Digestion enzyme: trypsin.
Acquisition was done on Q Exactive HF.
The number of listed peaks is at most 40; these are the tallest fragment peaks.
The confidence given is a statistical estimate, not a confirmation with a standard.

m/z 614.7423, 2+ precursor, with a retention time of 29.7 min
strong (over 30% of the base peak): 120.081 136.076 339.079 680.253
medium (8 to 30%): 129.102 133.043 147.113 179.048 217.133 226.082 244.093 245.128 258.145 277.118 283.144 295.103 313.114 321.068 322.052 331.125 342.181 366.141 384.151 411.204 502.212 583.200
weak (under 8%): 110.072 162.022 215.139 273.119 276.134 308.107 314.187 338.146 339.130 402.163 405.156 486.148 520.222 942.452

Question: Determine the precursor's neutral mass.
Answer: 1227.470 Da, from (m/z − 1.00728) × 2.

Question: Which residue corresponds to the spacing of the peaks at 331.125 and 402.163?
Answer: Measured gap 71.038 versus residue mass 71.037: a match to alanine (A).

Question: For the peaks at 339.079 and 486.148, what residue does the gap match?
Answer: A difference of 147.069 is observed; it matches phenylalanine (F), residue mass 147.068.

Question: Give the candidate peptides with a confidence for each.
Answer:
1. ENSAFPPFC[Carbamidomethyl]C[Carbamidomethyl]: very high

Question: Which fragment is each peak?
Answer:
120.08,imm. F
133.04,imm. C(cam)
179.05,y1
217.13,internal FP-CO
226.08,b2-H2O
244.09,b2
245.13,internal FP
273.12,internal NSA
308.11,internal FC[Carbamidomethyl]
313.11,b3-H2O
321.07,y2-H2O
331.13,b3
339.08,y2
342.18,internal FPP
384.15,b4-H2O
402.16,b4
405.16,internal PFC[Carbamidomethyl]
486.15,y3
502.21,internal PPFC[Carbamidomethyl]
583.20,y4
680.25,y5